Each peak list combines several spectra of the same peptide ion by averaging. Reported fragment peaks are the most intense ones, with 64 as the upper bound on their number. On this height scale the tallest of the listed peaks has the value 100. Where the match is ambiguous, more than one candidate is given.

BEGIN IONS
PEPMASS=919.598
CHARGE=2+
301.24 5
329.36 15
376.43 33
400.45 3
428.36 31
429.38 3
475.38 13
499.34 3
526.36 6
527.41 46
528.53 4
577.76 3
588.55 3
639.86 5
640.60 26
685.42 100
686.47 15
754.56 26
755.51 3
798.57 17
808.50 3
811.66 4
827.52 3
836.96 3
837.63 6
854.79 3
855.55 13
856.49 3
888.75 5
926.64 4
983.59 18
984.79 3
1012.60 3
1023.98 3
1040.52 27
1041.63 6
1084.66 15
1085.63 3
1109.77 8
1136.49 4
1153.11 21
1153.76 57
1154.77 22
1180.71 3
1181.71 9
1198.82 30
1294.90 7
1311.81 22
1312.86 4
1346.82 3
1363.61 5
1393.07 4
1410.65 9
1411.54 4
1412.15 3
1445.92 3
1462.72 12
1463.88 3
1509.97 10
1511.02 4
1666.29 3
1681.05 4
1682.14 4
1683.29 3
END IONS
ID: [TMT6plex]-VVVLNTANLPLVK[TMT6plex]
How sure: 0.99
Mods: a TMT 6/10/11-plex tag on the N-terminus and a TMT 6/10/11-plex tag on K13
Formula: C80[13C]8H154N18[15N]2O21
Monoisotopic mass: 1837.1807 Da
Explained intensity: 83%
Peak assignments: 376.43 is y1 | 475.38 is y2 | 588.55 is y3 | 685.42 is y4 | 798.57 is y5 | 983.59 is y7 | 1084.66 is y8 | 1198.82 is y9 | 1311.81 is y10 | 1509.97 is y12 | 329.36 is b1 | 428.36 is b2 | 527.41 is b3 | 640.60 is b4 | 754.56 is b5 | 855.55 is b6 | 926.64 is b7 | 1040.52 is b8 | 1153.76 is b9 | 1180.71 is y9-H2O | 1181.71 is y9-NH3 | 1294.90 is y10-NH3 | 837.63 is b6-H2O | 1346.82 is b11-NH3 | 1445.92 is b12-NH3 | 301.24 is a1 | 400.45 is a2 | 499.34 is a3 | 827.52 is a6 | 1012.60 is a8 | 429.38 is b2 13C | 528.53 is b3 13C | 686.47 is y4 13C | 856.49 is b6 13C | 1041.63 is b8 13C | 1085.63 is y8 13C | 1154.77 is b9 13C | 1312.86 is y10 13C | 1511.02 is y12 13C

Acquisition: The sample was prepared from Zea mays. Precursors were fragmented using CID. Expect fragment mass errors of up to 0.5 m/z.